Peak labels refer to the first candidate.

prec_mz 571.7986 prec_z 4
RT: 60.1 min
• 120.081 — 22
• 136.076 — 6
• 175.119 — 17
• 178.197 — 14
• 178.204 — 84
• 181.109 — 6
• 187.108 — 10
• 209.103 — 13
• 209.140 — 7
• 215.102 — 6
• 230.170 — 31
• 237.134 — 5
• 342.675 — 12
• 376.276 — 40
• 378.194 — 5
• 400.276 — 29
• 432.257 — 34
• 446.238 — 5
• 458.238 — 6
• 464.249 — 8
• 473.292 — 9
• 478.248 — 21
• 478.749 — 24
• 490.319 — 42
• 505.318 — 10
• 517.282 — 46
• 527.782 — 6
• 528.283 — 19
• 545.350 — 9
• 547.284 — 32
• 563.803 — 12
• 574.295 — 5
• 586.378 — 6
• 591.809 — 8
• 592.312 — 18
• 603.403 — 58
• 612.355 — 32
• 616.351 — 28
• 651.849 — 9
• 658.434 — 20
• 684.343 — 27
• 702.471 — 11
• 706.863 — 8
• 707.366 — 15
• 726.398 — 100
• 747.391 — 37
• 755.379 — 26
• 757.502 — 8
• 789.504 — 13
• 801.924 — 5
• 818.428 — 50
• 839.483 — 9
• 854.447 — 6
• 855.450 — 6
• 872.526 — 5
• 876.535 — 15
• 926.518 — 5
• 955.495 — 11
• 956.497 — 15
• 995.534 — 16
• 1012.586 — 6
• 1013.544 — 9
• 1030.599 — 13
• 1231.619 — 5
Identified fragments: 175.12 y1 +R, 432.26 y4 +VSA, 547.28 y5 +D, 684.34 y6 +H, 342.68 y6++, 755.38 y7 +A, 378.19 y7++, 854.45 y8 +V, 517.28 b3 +(+229.16)-ATD, 616.35 b4 +V, 747.39 b5 +M, 818.43 b6 +A, 955.50 b7 +H, 478.25 b7++, 527.78 b8++ +V, 591.81 b10++ +AG, 706.86 b12-H2O++, 120.08 F immonium, 230.17 whole tag, 478.75 b7++ isotope
Sequences that fit:
1) (+229.16)-ATDVMAHVAGFTVAHDVSAR: confident, 99%
Modified residues: a TMT 6/10/11-plex tag on the N-terminus
Calculated mass: 2283.1633 Da
Mass error: +0.9 ppm
Explained intensity: 38%
Cleavages seen: 13 of 19
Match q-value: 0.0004
Species: Mus musculus
Order taken from the database: A1-D3, A9-G10, F11-T12, V17-A19

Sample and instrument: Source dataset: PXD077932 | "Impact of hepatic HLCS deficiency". This one is from Mus musculus. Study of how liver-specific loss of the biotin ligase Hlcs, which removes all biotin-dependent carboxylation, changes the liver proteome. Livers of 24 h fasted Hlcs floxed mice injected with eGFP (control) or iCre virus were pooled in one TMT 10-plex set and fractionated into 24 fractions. Sample details: run type: fraction series; material: liver; genotype: Hlcs floxed; time: 24 h fasted; tmt mix: eGFP-injected control and iCre-injected Hlcs liver knockout; fraction: 9. Digestion of the proteins employed trypsin. The mass spectrometer used was Orbitrap Fusion Lumos, with HCD as the fragmentation method.